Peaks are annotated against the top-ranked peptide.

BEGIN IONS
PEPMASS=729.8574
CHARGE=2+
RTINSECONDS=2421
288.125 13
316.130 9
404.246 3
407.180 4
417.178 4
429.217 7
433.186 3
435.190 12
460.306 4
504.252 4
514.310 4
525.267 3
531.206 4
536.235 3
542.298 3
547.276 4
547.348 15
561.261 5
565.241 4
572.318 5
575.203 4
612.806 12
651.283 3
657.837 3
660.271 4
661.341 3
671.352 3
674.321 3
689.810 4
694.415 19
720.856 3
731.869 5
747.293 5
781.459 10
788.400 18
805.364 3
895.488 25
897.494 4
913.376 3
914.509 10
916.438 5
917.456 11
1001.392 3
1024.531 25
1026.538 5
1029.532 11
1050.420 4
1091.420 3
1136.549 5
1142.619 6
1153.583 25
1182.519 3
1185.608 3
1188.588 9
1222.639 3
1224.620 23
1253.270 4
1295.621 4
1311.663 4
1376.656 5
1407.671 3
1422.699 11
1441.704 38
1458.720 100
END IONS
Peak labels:
417.18 b4-H2O
435.19 b4
460.31 y4
504.25 y9-NH3²⁺
547.35 y5
612.81 y11²⁺
660.27 b6-H2O
694.42 y6
720.86 parent-H2O²⁺
747.29 b7-H2O
781.46 y7
895.49 y8
1024.53 y9
1136.55 y10-NH3
1153.58 y10
1182.52 b11-NH3
1224.62 y11
1311.66 y12
1458.72 parent
Best match: FSAEENSFSSILK (confidence 0.99)
Mods: none
Theoretical neutral mass: 1457.7038 Da
Explained intensity: 53%
Backbone bonds with an ion: 9 of 12
From protein: homoserine dehydrogenase (Fjoh_1492, A5FJU4)
Taxon: Flavobacterium johnsoniae
Neutral mass: 1457.700 Da
Residues whose order the peaks leave open: S10-K13

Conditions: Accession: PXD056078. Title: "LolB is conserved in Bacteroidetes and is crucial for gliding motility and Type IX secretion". Sample source (organism): Flavobacterium johnsoniae. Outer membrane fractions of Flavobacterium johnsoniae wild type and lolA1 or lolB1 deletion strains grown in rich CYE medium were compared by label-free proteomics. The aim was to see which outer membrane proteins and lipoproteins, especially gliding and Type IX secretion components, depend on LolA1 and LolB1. Digestion was done with trypsin. Acquisition was done on timsTOF Pro.